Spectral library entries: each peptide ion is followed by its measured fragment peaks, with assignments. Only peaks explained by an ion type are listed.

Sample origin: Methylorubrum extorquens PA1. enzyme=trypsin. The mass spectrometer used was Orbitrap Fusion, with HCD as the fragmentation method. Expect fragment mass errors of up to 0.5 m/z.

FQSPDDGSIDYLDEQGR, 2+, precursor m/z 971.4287
259.08 40 b2-NH3+
276.05 97 b2+
346.15 16 b3-NH3+
360.25 31 y3+
363.17 48 b3+
489.33 46 y4+
490.28 16 y4+ isotope
604.39 66 y5+
605.39 25 y5+ isotope
717.42 34 y6+
790.77 100 y14++
816.25 16 b8-H2O+
834.16 46 y15++
880.37 35 y7+
963.37 48 parent-NH3++
995.50 35 y8+
Certainty: 99%

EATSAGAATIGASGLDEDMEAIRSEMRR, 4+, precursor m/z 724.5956
174.89 8 y1+
201.15 11 b2+
284.13 7 b3-H2O+
584.32 7 y14+++
632.56 9 y16+++
675.31 18 y18+++
712.83 21 y19+++
762.06 22 y12++
819.66 25 y13++
836.67 16 y24+++
865.58 20 y25+++
899.33 11 y26+++
904.83 22 y15++
948.28 35 y16++
1003.21 16 y18-H2O++
1012.18 100 y18++
1068.78 23 y19++
1119.47 10 y20++
Certainty: 99%

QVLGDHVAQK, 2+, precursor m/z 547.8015
129.25 18 y1-H2O+
147.10 9 y1+
200.17 28 a2+
210.18 8 b2-H2O+
228.21 12 b2+
275.17 5 y2+
346.17 9 y3+
377.76 8 y7++
434.36 11 y8++
495.25 11 b5-H2O+
539.07 100 parent-H2O++
582.41 8 y5+
632.29 5 b6-H2O+
633.32 7 b6-NH3+
754.56 17 y7+
803.49 7 b8-NH3+
867.54 24 y8+
868.51 6 y8+ isotope
931.49 6 b9-NH3+
966.48 5 y9+
Certainty: 99%

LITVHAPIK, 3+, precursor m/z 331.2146
110.18 27 imm(H)
129.13 69 y1-H2O+
147.18 63 y1+
199.24 57 a2+
209.16 76 b2-H2O+
215.06 18 y4++
283.11 52 b5++ or y5++
357.25 100 y3+
358.21 24 y3+ isotope
428.31 41 y4+
565.41 41 y5+
Certainty: 95%

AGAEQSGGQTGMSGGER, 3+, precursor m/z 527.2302
129.12 39 b2+
175.09 23 y1+
200.17 16 b3+
311.13 25 b4-H2O+
329.21 35 b4+
418.26 37 y4+
473.02 19 b11++
488.24 19 y5-NH3+
505.24 100 y5+
506.04 21 y5+ isotope
636.40 42 y6+
658.32 20 b8+
675.34 14 y7-H2O+
693.36 51 y7+
694.36 15 y7+ isotope
794.47 28 y8+
Certainty: 99%